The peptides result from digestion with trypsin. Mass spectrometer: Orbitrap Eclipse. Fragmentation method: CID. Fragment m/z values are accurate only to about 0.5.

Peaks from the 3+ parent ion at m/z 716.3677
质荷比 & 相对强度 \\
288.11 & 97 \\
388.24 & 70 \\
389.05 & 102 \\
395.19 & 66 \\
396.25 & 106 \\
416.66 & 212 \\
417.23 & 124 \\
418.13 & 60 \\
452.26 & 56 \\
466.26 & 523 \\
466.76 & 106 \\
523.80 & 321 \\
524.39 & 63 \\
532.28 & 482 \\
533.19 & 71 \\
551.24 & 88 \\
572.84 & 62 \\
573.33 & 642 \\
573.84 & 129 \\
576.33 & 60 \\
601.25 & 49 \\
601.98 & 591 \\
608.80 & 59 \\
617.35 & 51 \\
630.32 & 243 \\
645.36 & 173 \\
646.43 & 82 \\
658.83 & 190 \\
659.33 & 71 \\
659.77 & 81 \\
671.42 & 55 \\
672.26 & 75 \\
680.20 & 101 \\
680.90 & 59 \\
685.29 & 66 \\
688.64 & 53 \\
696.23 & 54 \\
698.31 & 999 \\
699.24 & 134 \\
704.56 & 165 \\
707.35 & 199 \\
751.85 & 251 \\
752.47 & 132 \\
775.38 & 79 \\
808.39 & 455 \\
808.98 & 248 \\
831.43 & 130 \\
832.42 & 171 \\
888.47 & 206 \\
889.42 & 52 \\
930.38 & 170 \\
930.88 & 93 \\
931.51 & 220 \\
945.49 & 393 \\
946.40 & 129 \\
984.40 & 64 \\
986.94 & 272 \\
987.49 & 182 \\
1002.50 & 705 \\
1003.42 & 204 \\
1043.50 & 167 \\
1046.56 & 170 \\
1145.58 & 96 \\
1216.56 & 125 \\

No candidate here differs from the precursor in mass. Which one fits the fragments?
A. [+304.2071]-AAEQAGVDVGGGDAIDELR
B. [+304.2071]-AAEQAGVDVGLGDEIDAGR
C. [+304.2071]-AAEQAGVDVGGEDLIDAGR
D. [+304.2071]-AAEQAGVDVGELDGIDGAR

Option A: [+304.2071]-AAEQAGVDVGGGDAIDELR.

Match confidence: secure, 99%
Ions assigned: {"288.11": "y2", "388.24": "b5²⁺", "417.23": "y3", "466.26": "b7²⁺", "523.80": "b8²⁺", "532.28": "y4", "533.19": "y4 M+1", "551.24": "y11²⁺", "573.33": "b9²⁺", "576.33": "b3", "601.98": "b10²⁺", "608.80": "y12²⁺", "630.32": "b11²⁺", "645.36": "y5", "646.43": "y5 M+1", "659.33": "b12²⁺", "707.35": "b13-H2O²⁺", "751.85": "b14²⁺", "775.38": "b5", "808.39": "b15²⁺", "831.43": "y7", "832.42": "b6", "888.47": "y8", "889.42": "y8 M+1", "930.38": "b17²⁺", "931.51": "b7", "945.49": "y9", "946.40": "y9 M+1", "984.40": "y10-H2O", "986.94": "b18²⁺", "1002.50": "y10", "1003.42": "y10 M+1", "1046.56": "b8", "1145.58": "b9", "1216.56": "y12"}